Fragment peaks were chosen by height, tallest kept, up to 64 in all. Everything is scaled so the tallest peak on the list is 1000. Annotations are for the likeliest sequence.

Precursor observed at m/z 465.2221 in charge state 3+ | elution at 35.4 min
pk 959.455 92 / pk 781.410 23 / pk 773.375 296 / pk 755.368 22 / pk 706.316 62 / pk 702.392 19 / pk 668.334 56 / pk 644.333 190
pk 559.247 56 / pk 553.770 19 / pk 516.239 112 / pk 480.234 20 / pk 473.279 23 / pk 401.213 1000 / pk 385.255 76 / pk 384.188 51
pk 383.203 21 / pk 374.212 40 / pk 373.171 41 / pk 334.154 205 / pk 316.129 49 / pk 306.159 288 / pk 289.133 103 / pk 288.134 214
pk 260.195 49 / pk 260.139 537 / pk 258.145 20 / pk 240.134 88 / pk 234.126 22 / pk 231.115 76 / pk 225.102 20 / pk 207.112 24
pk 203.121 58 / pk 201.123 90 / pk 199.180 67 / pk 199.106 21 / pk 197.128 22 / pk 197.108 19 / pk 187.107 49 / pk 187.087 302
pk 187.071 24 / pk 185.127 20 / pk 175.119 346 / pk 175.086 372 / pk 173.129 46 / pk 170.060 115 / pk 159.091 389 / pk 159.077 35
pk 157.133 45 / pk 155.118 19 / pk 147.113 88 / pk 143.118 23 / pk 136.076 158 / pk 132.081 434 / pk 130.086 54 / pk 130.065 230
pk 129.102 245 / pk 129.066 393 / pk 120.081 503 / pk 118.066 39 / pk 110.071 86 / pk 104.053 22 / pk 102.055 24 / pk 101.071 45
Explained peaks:
175.12 → y1+
401.21 → y3+
516.24 → y4+
644.33 → y5+
773.38 → y6+
959.46 → y7+
480.23 → y7++
553.77 → y8++
288.13 → b2+
383.20 → y3-H2O+
384.19 → y3-NH3+
755.37 → y6-H2O+
260.14 → a2+
240.13 → internal EK-H2O
258.15 → internal EK
306.16 → internal WF-CO
316.13 → internal WE
334.15 → internal WF
373.17 → internal EKD
559.25 → internal WEKD
102.06 → Imm-E
120.08 → Imm-F
159.09 → Imm-W
Peptide: TWFWEKDPER
Probability: 99%
Precursor mass error: -1.3 ppm
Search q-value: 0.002
Source protein: peptidylprolyl isomerase (PCOR1329_LOCUS19285, A0ABN9RBC1)
Residues: 180-189
Precursor neutral mass: 1392.644 Da
Order not fixed by the main ion series: T1-W2, P8-E9

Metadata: The material is from Prorocentrum donghaiense. Enzyme: trypsin. Fragmentation by HCD; spectra measured on Q Exactive HF.